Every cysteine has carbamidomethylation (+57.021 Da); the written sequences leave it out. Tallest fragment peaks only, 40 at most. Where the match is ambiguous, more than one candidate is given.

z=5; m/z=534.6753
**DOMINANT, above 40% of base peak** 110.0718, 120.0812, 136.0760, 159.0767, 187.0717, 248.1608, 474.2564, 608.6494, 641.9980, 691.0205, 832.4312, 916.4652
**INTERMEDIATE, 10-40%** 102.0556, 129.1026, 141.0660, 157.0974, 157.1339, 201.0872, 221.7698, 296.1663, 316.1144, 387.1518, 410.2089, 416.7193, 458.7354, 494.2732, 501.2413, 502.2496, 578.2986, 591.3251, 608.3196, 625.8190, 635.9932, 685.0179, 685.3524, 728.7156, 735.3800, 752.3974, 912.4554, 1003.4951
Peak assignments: 248.1608 [y2], 474.2564 [y4], 410.2089 [y7^2], 916.4652 [y8], 458.7354 [y8^2], 1003.4951 [y9], 502.2496 [y9^2], 608.3196 [y17^3], 641.9980 [y18^3], 691.0205 [y19^3], 728.7156 [y20^3], 752.3974 [y21^3], 157.0974 [b2], 129.1026 [a2], 159.0767 [internal GE-28], 187.0717 [internal GE], 201.0872 [internal EA], 316.1144 [internal GEE], 387.1518 [internal GEEA], 102.0556 [Imm-E], 110.0718 [Imm-H], 120.0812 [Imm-F], 608.6494 [y17^3 M+1]
ID: VGEEALFTSGRPLTAHSPHAHPETK (prob. 90%)
PTMs: none
Formula: C117H181N35O37
Precursor mass error: +1.6 ppm
Species: Homo sapiens
Neutral mass: 2668.340 Da
Stretches of unproven order: V1-G2, S9-H16, H19-H21, P22-E23, T24-K25

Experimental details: Sample: Homo sapiens. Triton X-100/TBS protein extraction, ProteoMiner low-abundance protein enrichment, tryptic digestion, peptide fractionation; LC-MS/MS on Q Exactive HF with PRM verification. Conditions of this sample: material: kidney tissue; method: LC-MS/MS, Q Exactive HF. Proteins were cut into peptides with trypsin. Fragmentation used: HCD.